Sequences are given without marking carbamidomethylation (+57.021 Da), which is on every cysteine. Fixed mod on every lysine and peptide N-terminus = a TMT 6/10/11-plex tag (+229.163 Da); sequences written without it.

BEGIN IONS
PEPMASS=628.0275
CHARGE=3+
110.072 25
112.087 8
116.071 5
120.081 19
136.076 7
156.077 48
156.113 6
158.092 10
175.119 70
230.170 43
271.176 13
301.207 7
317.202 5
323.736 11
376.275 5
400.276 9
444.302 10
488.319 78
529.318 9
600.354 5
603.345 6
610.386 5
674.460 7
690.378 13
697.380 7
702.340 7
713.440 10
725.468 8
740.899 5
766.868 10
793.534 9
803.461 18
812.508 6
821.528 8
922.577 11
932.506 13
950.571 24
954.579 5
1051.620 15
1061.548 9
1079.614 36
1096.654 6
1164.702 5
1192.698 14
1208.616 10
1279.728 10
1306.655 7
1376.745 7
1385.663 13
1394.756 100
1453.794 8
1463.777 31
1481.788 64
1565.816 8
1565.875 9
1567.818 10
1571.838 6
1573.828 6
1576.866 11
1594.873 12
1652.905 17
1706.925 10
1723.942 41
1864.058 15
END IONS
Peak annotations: 175.119 (y1 +R), 488.319 (y4 +SLI), 603.345 (y5 +D), 690.378 (y6 +S), 803.461 (y7 +L), 932.506 (y8 +E), 1061.548 (y9 +E), 1208.616 (y10 +F), 1565.875 (y11 +K), 317.202 (b1 +S), 674.460 (b2 +K), 821.528 (b3 +F), 950.571 (b4 +E), 1079.614 (b5 +E), 1192.698 (b6 +L), 1279.728 (b7 +S), 1394.756 (b8 +D), 1481.788 (b9 +S), 1594.873 (b10 +L), 158.092 (y1-17), 271.176 (y2-17), 1376.745 (b8-18), 1463.777 (b9-18), 1576.866 (b10-18), 793.534 (a3), 922.577 (a4), 1051.620 (a5), 1164.702 (a6), 1453.794 (a9), 112.087 (R-17 immonium), 120.081 (F immonium), 230.170 (whole tag)
Top candidate: SKFEELSDSLIR - 99%
Elemental formula: C78[13C]8H142N18[15N]2O26 | Matched intensity: 66% | Backbone bonds with an ion: 11 of 11

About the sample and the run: Biological source: Staphylococcus aureus. Cells or lysate treated with ticagrelor doses, heated across a temperature range; soluble protein collected, processed by modified SP3, trypsin-digested, TMT-labelled, analysed by shotgun LC-MS/MS on a Q Exactive Orbitrap. Recorded for this sample: tmt mix: ticagrelor doses and temperatures (2D thermal proteome profiling). Protease for the digest: trypsin. Source instrument: Q Exactive.